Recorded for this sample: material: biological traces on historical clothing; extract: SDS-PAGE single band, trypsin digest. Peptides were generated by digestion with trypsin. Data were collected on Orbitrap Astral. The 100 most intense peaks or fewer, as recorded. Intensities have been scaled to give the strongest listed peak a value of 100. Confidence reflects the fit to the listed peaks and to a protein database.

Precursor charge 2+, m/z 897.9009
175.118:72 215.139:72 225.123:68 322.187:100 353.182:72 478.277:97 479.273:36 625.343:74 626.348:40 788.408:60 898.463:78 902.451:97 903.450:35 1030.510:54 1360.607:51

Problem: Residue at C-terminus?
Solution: Arginine (R)

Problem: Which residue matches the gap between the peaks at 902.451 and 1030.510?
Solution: For a gap of 128.059, the match is glutamine (Q), with residue mass 128.059.

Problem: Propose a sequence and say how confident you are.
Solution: {"ELQSC[+57.0215]M[+15.9949]QNYFGVFR": 0.99}

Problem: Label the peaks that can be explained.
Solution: 175.118: y1; 322.187: y2; 478.277: y4; 625.343: y5; 788.408: y6; 902.451: y7; 1030.510: y8; 1360.607: y11-CH4SO; 225.123: b2-H2O; 353.182: b3-H2O; 215.139: a2; 626.348: y5 M+1; 903.450: y7 M+1